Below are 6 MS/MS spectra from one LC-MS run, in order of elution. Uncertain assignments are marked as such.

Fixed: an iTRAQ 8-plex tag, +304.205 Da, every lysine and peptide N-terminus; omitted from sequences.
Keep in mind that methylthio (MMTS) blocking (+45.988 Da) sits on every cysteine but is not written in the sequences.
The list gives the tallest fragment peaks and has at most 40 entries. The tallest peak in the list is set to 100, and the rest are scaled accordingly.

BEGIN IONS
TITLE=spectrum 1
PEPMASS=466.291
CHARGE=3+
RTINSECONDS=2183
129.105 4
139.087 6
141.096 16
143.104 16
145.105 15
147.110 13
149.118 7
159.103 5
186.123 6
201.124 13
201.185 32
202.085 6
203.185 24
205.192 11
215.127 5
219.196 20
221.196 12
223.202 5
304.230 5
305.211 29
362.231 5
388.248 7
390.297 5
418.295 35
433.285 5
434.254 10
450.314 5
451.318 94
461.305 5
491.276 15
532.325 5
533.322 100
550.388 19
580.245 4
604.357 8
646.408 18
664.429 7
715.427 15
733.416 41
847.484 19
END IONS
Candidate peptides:
1. IDISNVK (prob. 50%)
2. LDISNVK (prob. 50%)
I/L variants: identical fragment masses.
Observed mass: 1395.851 Da
Peak annotations (first sequence): 451.32 -> y1 | 550.39 -> y2 | 664.43 -> y3 | 418.30 -> b1 | 533.32 -> b2 | 646.41 -> b3 | 847.48 -> b5 | 715.43 -> b4-H2O | 390.30 -> a1 | 201.12 -> int. IS | 305.21 -> tag ion

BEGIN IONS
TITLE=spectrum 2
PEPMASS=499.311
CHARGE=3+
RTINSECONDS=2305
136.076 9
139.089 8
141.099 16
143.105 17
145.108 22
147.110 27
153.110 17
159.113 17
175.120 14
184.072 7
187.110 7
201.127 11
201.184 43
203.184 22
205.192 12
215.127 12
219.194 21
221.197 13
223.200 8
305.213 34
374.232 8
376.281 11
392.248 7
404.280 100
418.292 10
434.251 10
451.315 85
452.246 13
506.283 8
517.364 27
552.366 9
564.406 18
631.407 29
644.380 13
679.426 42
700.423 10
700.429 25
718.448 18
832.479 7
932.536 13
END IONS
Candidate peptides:
1. VINSVDIK (prob. 99%)
PTMs: only the fixed ones
Elemental formula: C53[13C]14H118N16[15N]2O19
Share of listed intensity explained: 50%
Bond coverage: 7 of 7
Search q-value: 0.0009
Protein's organism: Homo sapiens
Observed mass: 1494.911 Da
Peak annotations: 451.32 -> y1 | 564.41 -> y2 | 679.43 -> y3 | 404.28 -> b1 | 517.36 -> b2 | 631.41 -> b3 | 718.45 -> b4 | 932.54 -> b6 | 700.43 -> b4-H2O | 376.28 -> a1 | 305.21 -> tag ion

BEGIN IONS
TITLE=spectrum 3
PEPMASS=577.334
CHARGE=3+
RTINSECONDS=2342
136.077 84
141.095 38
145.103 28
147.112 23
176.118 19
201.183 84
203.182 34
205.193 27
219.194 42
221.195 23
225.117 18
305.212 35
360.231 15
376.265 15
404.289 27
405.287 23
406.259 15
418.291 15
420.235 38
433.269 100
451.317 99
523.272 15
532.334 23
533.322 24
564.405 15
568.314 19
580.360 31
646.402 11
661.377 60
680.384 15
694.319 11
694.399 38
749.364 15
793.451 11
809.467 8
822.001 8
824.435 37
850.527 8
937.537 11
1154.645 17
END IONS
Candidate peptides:
1. QVEYLVNEK (prob. 99%)
PTMs: only the fixed ones
Elemental formula: C64[13C]14H128N18[15N]2O23
Share of listed intensity explained: 44%
Bond coverage: 8 of 8
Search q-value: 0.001
Protein's organism: Homo sapiens
Observed mass: 1728.980 Da
Peak annotations: 451.32 -> y1 | 580.36 -> y2 | 694.40 -> y3 | 433.27 -> b1 | 532.33 -> b2 | 661.38 -> b3 | 824.44 -> b4 | 937.54 -> b5 | 136.08 -> imm(Y) | 305.21 -> tag ion

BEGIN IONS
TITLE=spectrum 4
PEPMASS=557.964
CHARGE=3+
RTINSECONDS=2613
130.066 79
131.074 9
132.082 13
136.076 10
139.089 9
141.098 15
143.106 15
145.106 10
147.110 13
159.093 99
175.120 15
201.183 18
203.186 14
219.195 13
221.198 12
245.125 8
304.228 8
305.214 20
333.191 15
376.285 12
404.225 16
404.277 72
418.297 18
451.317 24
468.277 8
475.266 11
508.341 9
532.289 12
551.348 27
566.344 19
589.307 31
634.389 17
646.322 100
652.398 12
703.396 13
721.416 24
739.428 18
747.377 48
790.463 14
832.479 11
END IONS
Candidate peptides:
1. VFTSWTGGGAAASR (prob. 99%)
PTMs: only the fixed ones
Elemental formula: C67[13C]7H114N21[15N]O22
Share of listed intensity explained: 61%
Bond coverage: 12 of 13
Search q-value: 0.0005
Protein's organism: Achromobacter lyticus
Observed mass: 1670.870 Da
Peak annotations: 175.12 -> y1 | 333.19 -> y3 | 404.23 -> y4 | 475.27 -> y5 | 532.29 -> y6 | 589.31 -> y7 | 646.32 -> y8 | 747.38 -> y9 | 404.28 -> b1 | 551.35 -> b2 | 652.40 -> b3 | 739.43 -> b4 | 245.13 -> y2-NH3 | 634.39 -> b3-H2O | 721.42 -> b4-H2O | 376.29 -> a1 | 159.09 -> imm(W) | 305.21 -> tag ion

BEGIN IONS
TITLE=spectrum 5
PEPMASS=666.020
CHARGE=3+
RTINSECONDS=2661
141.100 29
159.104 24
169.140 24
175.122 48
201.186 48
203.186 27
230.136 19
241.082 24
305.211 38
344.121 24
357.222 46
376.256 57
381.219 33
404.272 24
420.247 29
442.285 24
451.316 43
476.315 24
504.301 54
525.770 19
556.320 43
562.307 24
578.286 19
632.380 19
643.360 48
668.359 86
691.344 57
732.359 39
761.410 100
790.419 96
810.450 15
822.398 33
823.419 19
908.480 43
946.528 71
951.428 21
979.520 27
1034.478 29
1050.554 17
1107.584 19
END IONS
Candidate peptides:
1. AQQEFAAGVFSNPAVR (prob. 99%)
PTMs: only the fixed ones
Elemental formula: C82[13C]7H138N25[15N]O26
Share of listed intensity explained: 45%
Bond coverage: 12 of 15
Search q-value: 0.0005
Protein's organism: Homo sapiens
Observed mass: 1995.038 Da
Peak annotations: 175.12 -> y1 | 442.29 -> y4 | 556.32 -> y5 | 643.36 -> y6 | 790.42 -> y7 | 946.53 -> y9 | 376.26 -> b1 | 504.30 -> b2 | 761.41 -> b4 | 908.48 -> b5 | 979.52 -> b6 | 1050.55 -> b7 | 1107.58 -> b8 | 476.32 -> a2

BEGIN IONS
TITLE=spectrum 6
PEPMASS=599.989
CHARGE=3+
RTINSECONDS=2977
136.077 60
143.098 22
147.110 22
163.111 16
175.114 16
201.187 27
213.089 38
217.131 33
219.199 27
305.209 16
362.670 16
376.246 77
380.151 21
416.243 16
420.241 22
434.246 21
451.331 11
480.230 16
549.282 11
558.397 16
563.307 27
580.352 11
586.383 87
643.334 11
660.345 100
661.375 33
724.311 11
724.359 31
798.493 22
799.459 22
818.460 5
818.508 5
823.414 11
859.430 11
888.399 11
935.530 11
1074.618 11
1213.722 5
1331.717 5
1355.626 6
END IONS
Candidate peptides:
1. APLPDLYPFGTM(ox)R (prob. 85%)
2. other (prob. 15%)
PTMs: oxidation on M12
Elemental formula: C76[13C]7H128N19[15N]O22S
Share of listed intensity explained: 45%
Bond coverage: 4 of 12
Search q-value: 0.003
Protein's organism: Homo sapiens
Observed mass: 1796.945 Da
Peak annotations: 480.23 -> y4 | 724.36 -> y6 | 362.67 -> y6++ | 376.25 -> b1 | 586.38 -> b3 | 1074.62 -> b7 | 660.35 -> y6-CH4SO | 823.41 -> y7-CH4SO | 558.40 -> a3 | 136.08 -> imm(Y)

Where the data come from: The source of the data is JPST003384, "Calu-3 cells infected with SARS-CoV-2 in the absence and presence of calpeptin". The sample is from Homo sapiens. The sample: strain: Calu-3; material: cells. Proteolysis: trypsin. MS/MS acquired on TripleTOF 5600.